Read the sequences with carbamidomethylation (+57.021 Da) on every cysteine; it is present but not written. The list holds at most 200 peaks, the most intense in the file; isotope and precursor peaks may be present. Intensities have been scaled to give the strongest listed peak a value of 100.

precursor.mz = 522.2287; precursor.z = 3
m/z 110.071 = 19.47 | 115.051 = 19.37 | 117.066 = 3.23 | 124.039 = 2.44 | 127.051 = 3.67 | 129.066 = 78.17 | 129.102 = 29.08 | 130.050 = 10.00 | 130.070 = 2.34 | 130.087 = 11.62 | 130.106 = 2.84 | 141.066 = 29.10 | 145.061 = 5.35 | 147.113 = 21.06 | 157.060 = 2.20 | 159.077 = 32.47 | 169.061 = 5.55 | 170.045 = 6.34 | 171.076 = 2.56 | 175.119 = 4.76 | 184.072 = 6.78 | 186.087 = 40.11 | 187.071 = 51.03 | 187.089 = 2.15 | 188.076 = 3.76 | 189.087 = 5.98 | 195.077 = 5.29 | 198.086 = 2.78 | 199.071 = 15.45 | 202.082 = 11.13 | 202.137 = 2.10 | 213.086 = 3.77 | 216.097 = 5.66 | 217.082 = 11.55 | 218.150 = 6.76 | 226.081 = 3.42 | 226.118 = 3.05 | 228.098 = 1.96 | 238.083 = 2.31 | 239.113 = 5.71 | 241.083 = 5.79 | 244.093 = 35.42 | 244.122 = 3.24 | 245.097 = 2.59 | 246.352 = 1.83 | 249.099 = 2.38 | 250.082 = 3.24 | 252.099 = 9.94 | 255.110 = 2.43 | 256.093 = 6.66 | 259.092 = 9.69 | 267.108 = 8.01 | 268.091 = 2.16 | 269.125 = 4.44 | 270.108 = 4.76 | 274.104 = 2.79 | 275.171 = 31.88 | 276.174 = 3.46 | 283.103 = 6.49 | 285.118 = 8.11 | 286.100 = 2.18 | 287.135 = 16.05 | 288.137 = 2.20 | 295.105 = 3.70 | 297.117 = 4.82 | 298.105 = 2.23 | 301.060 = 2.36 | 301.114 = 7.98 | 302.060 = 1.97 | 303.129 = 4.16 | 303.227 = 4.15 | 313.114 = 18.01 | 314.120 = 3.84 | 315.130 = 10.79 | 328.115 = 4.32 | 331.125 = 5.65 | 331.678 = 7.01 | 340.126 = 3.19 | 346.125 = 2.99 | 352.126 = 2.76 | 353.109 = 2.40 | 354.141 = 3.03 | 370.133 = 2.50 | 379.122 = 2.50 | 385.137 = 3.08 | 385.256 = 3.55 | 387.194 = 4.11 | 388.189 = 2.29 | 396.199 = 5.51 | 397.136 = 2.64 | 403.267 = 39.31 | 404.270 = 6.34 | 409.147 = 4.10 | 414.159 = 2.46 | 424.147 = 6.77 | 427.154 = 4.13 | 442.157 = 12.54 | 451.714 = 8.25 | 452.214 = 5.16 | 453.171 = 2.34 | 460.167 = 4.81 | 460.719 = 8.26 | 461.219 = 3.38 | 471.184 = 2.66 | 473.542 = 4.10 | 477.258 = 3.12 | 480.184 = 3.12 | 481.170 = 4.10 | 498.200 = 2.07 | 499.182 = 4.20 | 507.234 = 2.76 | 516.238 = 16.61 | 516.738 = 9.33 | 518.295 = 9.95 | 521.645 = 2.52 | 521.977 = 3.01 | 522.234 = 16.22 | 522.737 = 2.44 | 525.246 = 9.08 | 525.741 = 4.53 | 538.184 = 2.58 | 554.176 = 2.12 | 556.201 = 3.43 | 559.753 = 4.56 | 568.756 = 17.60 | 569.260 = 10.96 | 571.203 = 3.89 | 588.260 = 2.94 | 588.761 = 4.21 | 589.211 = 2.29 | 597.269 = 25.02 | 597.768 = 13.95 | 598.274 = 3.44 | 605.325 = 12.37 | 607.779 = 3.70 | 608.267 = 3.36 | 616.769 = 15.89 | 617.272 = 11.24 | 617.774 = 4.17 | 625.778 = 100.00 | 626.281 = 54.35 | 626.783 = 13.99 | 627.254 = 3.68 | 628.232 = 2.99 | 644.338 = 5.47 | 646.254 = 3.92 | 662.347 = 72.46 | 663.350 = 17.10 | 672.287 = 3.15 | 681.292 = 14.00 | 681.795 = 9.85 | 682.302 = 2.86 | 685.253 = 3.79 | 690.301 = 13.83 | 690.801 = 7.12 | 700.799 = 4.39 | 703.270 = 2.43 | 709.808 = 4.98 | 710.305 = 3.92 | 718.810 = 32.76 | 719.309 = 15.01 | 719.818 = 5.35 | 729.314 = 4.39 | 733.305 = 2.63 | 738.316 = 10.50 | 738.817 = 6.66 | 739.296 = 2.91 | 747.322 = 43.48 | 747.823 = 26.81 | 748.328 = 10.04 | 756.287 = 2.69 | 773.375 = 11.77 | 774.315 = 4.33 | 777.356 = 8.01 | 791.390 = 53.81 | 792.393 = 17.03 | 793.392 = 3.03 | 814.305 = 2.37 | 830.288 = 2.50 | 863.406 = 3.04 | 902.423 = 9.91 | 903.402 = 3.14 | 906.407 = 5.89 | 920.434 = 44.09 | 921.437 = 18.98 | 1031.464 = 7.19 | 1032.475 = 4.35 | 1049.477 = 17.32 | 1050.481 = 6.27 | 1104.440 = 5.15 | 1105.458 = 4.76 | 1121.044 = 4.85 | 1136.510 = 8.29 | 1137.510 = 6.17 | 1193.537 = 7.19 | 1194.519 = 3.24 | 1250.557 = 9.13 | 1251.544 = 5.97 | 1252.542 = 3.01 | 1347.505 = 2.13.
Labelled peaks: 147.113 -> y1 +K, 218.150 -> y2 +A, 275.171 -> y3 +G, 403.267 -> y4 +K, 202.137 -> y4^2, 518.295 -> y5 +D, 605.325 -> y6 +S, 662.347 -> y7 +G, 331.678 -> y7^2, 791.390 -> y8 +E, 396.199 -> y8^2, 920.434 -> y9 +E, 460.719 -> y9^2, 1049.477 -> y10 +E, 525.246 -> y10^2, 1136.510 -> y11 +S, 568.756 -> y11^2, 1193.537 -> y12 +G, 597.269 -> y12^2, 1250.557 -> y13 +G, 625.778 -> y13^2, 690.301 -> y14^2 +E, 718.810 -> y15^2 +G, 747.322 -> y16^2 +G, 129.066 -> b2 +AG, 186.087 -> b3 +G, 315.130 -> b4 +E, 129.102 -> y1-H2O, 130.087 -> y1-NH3, 385.256 -> y4-H2O, 644.338 -> y7-H2O, 773.375 -> y8-H2O, 387.194 -> y8-H2O^2, 902.423 -> y9-H2O, 903.402 -> y9-NH3, 451.714 -> y9-H2O^2, 1031.464 -> y10-H2O, 516.238 -> y10-H2O^2, 559.753 -> y11-H2O^2, 588.260 -> y12-H2O^2, 616.769 -> y13-H2O^2, 681.292 -> y14-H2O^2, 709.808 -> y15-H2O^2, 738.316 -> y16-H2O^2, 297.117 -> b4-H2O, 354.141 -> b5-H2O, 756.287 -> b9-H2O, 287.135 -> a4, 115.051 -> int. GG, 117.066 -> int. GS-CO, 127.051 -> int. GS-H2O, 145.061 -> int. GS, 159.077 -> int. GE-CO, 169.061 -> int. GE-H2O, 184.072 -> int. GGS-H2O, 187.071 -> int. GE, 189.087 -> int. SE-CO, 199.071 -> int. SE-H2O, 202.082 -> int. GGS, 217.082 -> int. SE, 226.081 -> int. GGE-H2O, 241.083 -> int. EE-H2O, 244.093 -> int. GGE, 256.093 -> int. GSE-H2O, 259.092 -> int. EE, 274.104 -> int. GSE, 301.114 -> int. GGEG, 328.115 -> int. SEE-H2O, 331.125 -> int. EGGS, 346.125 -> int. SEE, 130.070 -> b2 M+1, 187.089 -> b3 M+1, 188.076 -> int. GE M+1, 245.097 -> int. GGE M+1, 276.174 -> y3 M+1, 288.137 -> a4 M+1, 404.270 -> y4 M+1, 452.214 -> y9-H2O^2 M+1, 461.219 -> y9^2 M+1, 516.738 -> y10-H2O^2 M+1, 569.260 -> y11^2 M+1, 588.761 -> y12-H2O^2 M+1, 597.768 -> y12^2 M+1, 598.274 -> y12^2 M+2, 617.272 -> y13-H2O^2 M+1, 617.774 -> y13-H2O^2 M+2, 626.281 -> y13^2 M+1, 626.783 -> y13^2 M+2, 663.350 -> y7 M+1, 681.795 -> y14-H2O^2 M+1, 682.302 -> y14-H2O^2 M+2, 690.801 -> y14^2 M+1, 710.305 -> y15-H2O^2 M+1, 719.309 -> y15^2 M+1, 738.817 -> y16-H2O^2 M+1, 747.823 -> y16^2 M+1, 748.328 -> y16^2 M+2, 792.393 -> y8 M+1, 793.392 -> y8 M+2, 921.437 -> y9 M+1, 1032.475 -> y10-H2O M+1, 1050.481 -> y10 M+1, 1137.510 -> y11 M+1
Candidates:
- AGGEGGSEEEGSDKGAK	0.99
Calculated mass: 1563.6649 Da; Explained intensity: 77%; Bond coverage: 16 of 16; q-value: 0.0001; Source protein: Neurofilament medium polypeptide (NEFM, P07197)

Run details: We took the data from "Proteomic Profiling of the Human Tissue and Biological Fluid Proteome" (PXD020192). The sample was obtained from Homo sapiens. Sample conditions: material: medulla oblongata; clinical group: normal. Digestion was done with trypsin. Fragment spectra were generated by HCD and measured on Q Exactive HF.